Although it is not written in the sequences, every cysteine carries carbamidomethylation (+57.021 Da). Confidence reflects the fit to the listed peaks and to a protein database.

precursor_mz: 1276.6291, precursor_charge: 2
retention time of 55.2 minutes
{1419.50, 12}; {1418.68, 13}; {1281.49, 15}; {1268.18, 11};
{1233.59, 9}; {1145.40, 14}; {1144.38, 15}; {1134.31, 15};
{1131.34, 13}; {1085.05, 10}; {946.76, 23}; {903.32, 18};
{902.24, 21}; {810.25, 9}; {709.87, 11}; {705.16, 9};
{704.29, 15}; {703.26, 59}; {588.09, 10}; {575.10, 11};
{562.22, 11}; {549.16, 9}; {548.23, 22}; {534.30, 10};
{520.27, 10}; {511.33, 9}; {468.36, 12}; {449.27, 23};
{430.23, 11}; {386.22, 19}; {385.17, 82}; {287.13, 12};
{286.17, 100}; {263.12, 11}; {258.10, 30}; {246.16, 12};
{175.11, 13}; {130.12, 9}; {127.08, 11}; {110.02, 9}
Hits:
#1 VWVYITGVTDHHQNAQPQTMAR - firm, 99%
Molecular formula: C112H170N34O33S
Precursor error: +1.8 ppm
Backbone bonds with an ion: 11 of 21
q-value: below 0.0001
Measured neutral mass: 2551.244 Da
Fragment matches:
175.11,y1
246.16,y2
703.26,y6
902.24,y8
1144.38,y10
1281.49,y11
1418.68,y12
709.87,y12^2
946.76,y17^2
286.17,b2
385.17,b3
548.23,b4
588.09,y5-H2O
258.10,a2
520.27,a4
1134.31,b10 or y20^2
110.02,Imm-H
386.22,b3 isotope
549.16,b4 isotope
704.29,y6 isotope
1419.50,y12 isotope

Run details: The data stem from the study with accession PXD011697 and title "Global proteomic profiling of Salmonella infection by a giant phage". Sample species: Salmonella phage SPN3US. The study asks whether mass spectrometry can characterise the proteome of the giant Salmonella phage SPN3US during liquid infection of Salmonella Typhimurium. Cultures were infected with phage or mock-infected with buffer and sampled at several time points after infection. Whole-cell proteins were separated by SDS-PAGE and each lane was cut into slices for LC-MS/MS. Experimental condition: material: cells; medium: M9CA medium with glucose. The sample was digested using trypsin. The mass spectrometer used for acquisition was Orbitrap Fusion Lumos. Fragment m/z values are accurate only to about 0.5.